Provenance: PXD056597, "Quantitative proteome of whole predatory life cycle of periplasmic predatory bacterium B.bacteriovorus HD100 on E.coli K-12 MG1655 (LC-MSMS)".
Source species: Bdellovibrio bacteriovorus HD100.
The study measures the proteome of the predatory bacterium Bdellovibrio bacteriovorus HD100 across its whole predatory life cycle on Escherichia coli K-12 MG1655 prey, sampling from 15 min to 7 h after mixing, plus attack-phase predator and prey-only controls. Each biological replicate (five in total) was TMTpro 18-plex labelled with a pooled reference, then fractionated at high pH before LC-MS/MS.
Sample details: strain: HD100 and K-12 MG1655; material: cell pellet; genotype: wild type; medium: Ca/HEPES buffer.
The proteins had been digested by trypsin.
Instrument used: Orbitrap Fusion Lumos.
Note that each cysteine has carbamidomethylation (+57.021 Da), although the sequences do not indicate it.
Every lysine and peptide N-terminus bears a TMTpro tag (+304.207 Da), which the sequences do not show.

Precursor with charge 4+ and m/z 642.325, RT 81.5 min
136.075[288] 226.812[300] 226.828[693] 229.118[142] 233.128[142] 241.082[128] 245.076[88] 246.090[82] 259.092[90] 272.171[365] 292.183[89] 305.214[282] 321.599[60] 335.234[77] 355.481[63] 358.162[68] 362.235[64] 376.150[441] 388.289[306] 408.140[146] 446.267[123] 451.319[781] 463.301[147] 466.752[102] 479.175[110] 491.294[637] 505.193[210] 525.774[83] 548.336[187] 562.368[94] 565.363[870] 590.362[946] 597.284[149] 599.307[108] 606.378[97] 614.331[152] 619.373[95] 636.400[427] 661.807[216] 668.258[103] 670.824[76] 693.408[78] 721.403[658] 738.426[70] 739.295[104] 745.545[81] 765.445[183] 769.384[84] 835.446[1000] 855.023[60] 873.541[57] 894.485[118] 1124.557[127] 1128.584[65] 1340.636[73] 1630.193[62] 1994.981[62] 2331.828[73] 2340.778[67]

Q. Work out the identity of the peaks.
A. 451.319 [y1 +K], 565.363 [y2 +N], 636.400 [y3 +A], 765.445 [y4 +E], 894.485 [y5 +E], 614.331 [y8++ +YAV], 491.294 [b1 +W], 590.362 [b2 +V], 721.403 [b3 +M], 835.446 [b4 +N], 548.336 [y2-NH3], 619.373 [y3-NH3], 463.301 [a1], 562.368 [a2], 693.408 [a3], 229.118 [VE internal], 241.082 [EE-H2O internal], 245.076 [DE internal], 246.090 [MN internal], 259.092 [EE internal], 358.162 [VEE internal], 376.150 [PYD internal], 408.140 [YDE internal], 479.175 [DEYA internal], 505.193 [PYDE internal], 668.258 [PYDEY internal], 739.295 [PYDEYA internal], 136.075 [Imm-Y], 305.214 [intact tag]

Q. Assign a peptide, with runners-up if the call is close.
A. WVMNPYDEYAVEEANK
Chance of being right: 0.99
Runners-up: none found

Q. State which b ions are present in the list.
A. b1, b2, b3 and b4.

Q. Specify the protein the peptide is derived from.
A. Electron transfer flavoprotein subunit beta (etfB, Q6MRQ2), residues 33 to 48.

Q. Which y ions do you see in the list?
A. y1, y2, y3, y4, y5 and y8.